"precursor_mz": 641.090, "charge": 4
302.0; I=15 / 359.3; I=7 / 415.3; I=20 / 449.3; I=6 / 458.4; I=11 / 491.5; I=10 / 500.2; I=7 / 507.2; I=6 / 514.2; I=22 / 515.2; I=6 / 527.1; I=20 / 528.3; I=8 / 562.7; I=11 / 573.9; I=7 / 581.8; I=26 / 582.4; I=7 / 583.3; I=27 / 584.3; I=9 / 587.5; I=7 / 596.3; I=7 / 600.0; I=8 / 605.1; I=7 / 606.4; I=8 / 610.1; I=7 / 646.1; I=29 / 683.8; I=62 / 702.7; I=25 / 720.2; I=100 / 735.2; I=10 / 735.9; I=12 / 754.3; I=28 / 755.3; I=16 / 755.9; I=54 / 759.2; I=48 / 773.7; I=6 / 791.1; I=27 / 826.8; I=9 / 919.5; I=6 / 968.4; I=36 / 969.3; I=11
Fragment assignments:
mz,ion
302.0,b2
359.3,y3
415.3,b3
458.4,y4
491.5,b9^2 or y9-H2O^2
500.2,y9^2
514.2,b4
515.2,b4 iso1
562.7,b11^2
581.8,y10^2
683.8,y19^3
720.2,y12^2
754.3,y21^3
755.9,y13^2
791.1,y14^2
826.8,y15^2
919.5,y17^2
968.4,y18^2
Proposed peptide: DWLVIPDAAAAYIYEAVNKVSPR 0.99
Formula: C119H181N29O34; Theoretical neutral mass: 2560.3326 Da; Matched intensity: 61%; Bond coverage: 13 of 22; Measured neutral mass: 2560.331 Da

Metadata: Organism(s): Gallus gallus. The study asks how the proteome of the hen egg vitelline membrane changes during 28 days of egg storage at 4 °C and at 20 °C. Membranes from freshly laid eggs and from stored eggs were pooled (six pools of four eggs per condition) and analysed by label-free GeLC-MS/MS in technical triplicate. The sample was digested using trypsin. Data acquired on LTQ Orbitrap Velos. Expect fragment mass errors of up to 0.5 m/z.